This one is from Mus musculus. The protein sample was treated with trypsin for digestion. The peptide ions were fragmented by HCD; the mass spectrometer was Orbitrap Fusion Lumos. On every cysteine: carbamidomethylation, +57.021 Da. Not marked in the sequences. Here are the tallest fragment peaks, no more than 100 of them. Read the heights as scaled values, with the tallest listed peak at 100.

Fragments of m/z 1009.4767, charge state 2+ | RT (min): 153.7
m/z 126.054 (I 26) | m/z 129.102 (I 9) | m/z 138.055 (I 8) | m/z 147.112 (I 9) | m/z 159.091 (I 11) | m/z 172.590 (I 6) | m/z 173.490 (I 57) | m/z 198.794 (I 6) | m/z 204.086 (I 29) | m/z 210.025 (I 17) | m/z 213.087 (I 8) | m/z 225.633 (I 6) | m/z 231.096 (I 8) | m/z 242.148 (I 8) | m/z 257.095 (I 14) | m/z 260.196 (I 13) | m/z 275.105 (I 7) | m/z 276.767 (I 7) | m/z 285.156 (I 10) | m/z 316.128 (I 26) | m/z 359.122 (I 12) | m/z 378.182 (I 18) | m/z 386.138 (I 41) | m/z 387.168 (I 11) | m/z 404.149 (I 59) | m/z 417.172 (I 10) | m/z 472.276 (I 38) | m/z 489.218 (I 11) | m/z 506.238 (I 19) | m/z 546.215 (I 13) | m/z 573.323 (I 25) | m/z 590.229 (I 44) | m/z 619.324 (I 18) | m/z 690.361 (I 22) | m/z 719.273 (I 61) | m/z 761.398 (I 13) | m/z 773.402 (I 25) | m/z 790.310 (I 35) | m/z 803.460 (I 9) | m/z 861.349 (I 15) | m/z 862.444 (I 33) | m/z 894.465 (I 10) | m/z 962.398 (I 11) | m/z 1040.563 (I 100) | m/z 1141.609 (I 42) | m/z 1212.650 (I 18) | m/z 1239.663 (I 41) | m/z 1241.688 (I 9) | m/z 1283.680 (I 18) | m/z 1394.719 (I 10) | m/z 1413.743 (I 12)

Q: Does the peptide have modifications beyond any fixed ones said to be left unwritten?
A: Yes. What should be reported: acetylation on the N-terminus and oxidation on W4.

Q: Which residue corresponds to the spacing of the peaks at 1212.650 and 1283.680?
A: Observed 71.030, residue mass 71.037, matched to alanine (A).

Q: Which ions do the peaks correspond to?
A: 147.112 (y1+), 260.196 (y2+), 472.276 (y4+), 573.323 (y5+), 773.402 (y7+), 1040.563 (y10+), 1141.609 (y11+), 1212.650 (y12+), 1283.680 (y13+), 275.105 (b2+), 404.149 (b3+), 129.102 (y1-H2O+), 1394.719 (y14-H2O+), 257.095 (b2-H2O+), 386.138 (b3-H2O+), 242.148 (internal AVA), 159.091 (W immonium)

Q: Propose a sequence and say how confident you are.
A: (+42.01)-MTEW(+15.99)EAATPAVAETPDIK
Confidence in the match: secure

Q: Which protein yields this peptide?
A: Small ribosomal subunit protein uS7 (Rps5, P97461), residues 1 to 18.

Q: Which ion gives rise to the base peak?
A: m/z 1040.563 is identified as y10+, representing the last 10 residues (PAVAETPDIK), charge 1+.

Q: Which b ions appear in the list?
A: b2 and b3.